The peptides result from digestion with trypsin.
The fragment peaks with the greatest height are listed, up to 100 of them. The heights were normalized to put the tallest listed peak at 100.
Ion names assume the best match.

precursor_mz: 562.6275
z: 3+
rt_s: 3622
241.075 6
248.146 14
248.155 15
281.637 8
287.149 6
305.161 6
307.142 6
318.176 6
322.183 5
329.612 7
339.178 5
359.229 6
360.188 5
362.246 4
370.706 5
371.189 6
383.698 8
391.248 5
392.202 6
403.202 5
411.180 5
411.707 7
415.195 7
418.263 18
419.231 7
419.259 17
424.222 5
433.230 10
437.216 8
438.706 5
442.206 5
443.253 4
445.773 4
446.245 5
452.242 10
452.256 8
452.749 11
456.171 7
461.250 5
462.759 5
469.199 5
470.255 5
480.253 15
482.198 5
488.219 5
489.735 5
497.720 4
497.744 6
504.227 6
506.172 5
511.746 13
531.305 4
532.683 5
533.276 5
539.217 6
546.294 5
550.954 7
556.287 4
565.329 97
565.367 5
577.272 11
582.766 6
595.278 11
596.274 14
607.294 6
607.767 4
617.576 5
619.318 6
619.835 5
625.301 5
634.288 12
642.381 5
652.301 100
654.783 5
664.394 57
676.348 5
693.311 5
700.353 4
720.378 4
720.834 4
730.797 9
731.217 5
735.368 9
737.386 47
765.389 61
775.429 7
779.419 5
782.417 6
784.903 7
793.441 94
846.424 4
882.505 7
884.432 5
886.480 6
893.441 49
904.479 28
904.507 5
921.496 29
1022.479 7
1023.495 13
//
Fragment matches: y2 (248.155), y4 (418.263), y5 (565.329), y6 (664.394), y7 (793.441), y8 (921.496), y8++ (461.250), b5 (480.253), b6 (595.278), b7 (652.301), b8 (765.389), b9 (893.441), b10 (1022.479), b10++ (511.746), y7-H2O (775.429), y8-NH3 (904.479), y8-H2O++ (452.242), y13-NH3++ (720.378), b6-H2O (577.272), b7-H2O (634.288), b9-NH3++ (438.706), a5 (452.256), a8 (737.386), internal-FGL (318.176), internal-AHL (322.183), internal-LQE (371.189), internal-LQEV (470.255)
Rank 1: ASAHLDGLQEVFGLTK, confident
PTMs: none; Chemical formula: C75H120N20O24; Precursor error: -10.5 ppm; Explained intensity: 62%; Bonds covered: 9 of 15; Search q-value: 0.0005; Neutral mass: 1684.861 Da; Residues the ladder does not order: A1-L5, G13-L14, T15-K16